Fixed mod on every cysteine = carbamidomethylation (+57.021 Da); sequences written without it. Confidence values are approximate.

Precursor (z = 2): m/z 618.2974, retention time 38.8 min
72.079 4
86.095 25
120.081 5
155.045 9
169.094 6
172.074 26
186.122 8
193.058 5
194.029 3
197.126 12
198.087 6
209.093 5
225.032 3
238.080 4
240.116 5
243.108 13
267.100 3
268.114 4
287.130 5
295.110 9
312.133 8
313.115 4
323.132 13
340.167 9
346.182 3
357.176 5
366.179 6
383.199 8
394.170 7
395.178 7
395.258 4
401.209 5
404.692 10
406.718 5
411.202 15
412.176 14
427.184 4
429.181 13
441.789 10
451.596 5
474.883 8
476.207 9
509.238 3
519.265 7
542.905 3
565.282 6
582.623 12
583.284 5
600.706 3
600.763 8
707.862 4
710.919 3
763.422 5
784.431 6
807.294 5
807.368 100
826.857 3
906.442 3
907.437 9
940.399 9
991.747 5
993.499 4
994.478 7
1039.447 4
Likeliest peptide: GNASVPAMEMTK (strong, 90%)
Modifications: none
Calculated mass: 1234.5686 Da
Mass error: +9.4 ppm
Share of listed intensity explained: 40%
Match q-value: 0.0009
Order not shown by the fragments: G1-N2, P6-K12
Fragment assignments:
807.368	y7+
172.074	b2+
411.202	b5-H2O+
412.176	b5-NH3+
243.108	b3+
429.181	int PAME
155.045	b2-NH3+
312.133	b4-H2O+
395.178	y7-H2O++
72.079	V immonium
313.115	b4-NH3+
509.238	b6-NH3+
906.442	y8+

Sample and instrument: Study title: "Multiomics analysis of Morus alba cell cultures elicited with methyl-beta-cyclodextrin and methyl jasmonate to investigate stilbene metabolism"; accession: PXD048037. Sample species: Morus alba. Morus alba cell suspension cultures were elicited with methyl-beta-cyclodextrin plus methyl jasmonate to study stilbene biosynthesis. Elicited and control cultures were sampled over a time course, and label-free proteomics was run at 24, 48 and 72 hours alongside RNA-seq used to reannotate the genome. Sample conditions: material: suspension culture cells; extract: total protein, phenol extraction, tryptic digest. The peptides result from digestion with trypsin. Acquisition: CID on 6550 iFunnel Q-TOF LC/MS.